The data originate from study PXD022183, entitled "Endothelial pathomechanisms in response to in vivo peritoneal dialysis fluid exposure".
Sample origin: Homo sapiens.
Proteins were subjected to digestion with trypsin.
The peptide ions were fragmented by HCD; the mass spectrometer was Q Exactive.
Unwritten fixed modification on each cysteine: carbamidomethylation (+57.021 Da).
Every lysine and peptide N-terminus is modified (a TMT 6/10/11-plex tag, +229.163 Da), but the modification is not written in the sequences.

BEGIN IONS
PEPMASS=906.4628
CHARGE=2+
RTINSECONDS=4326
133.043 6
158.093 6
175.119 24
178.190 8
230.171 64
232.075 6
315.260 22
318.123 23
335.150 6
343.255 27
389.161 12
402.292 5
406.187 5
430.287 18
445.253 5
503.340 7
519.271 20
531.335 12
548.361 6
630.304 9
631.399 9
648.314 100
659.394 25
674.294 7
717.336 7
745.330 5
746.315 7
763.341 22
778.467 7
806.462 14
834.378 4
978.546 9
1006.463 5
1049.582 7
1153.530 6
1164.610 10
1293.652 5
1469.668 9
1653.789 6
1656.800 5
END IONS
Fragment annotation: 175.119 y1+, 335.150 y2+, 406.187 y3+, 519.271 y4+, 648.314 y5+, 763.341 y6+, 834.378 y7+, 1006.463 y9+, 1153.530 y10+, 1469.668 y13+, 343.255 b1+, 430.287 b2+, 531.335 b3+, 659.394 b4+, 806.462 b5+, 978.546 b7+, 1049.582 b8+, 1164.610 b9+, 1293.652 b10+, 158.093 y1-NH3+, 318.123 y2-NH3+, 389.161 y3-NH3+, 630.304 y5-H2O+, 745.330 y6-H2O+, 746.315 y6-NH3+, 315.260 a1+, 402.292 a2+, 503.340 a3+, 631.399 a4+, 778.467 a5+, 232.075 int AC, 133.043 imm(C(cam)), 230.171 intact tag
Interpretation: LSTQFTAAN(deam)ELACR [confident, 99%]
Mass error: +1.3 ppm
Explained intensity: 92%
Bond coverage: 12 of 13
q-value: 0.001